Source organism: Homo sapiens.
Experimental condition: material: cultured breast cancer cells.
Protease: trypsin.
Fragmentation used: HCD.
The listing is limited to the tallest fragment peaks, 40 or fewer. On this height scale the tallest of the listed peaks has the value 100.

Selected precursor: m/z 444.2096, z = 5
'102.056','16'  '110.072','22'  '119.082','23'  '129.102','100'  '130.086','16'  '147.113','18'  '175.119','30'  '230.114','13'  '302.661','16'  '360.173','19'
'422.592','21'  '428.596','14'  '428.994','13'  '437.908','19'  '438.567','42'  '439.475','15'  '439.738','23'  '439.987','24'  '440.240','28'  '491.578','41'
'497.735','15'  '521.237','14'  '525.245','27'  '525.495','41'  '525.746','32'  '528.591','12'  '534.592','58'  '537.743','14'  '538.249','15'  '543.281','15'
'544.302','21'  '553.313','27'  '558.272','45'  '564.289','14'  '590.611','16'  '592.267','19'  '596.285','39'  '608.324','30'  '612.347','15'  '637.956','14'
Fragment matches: y1 (175.119), y5²⁺ (302.661), y6²⁺ (360.173), y9²⁺ (537.743), y12³⁺ (491.578), y13³⁺ (534.592), y14³⁺ (558.272), y15³⁺ (596.285), b2 (230.114), b15³⁺ (590.611), Imm-E (102.056), y9²⁺ iso1 (538.249)
Peptide: TQSNNAENKRPEEDRESGR [99%]
Modifications: none; Formula: C85H141N33O37; Bond coverage: 10 of 18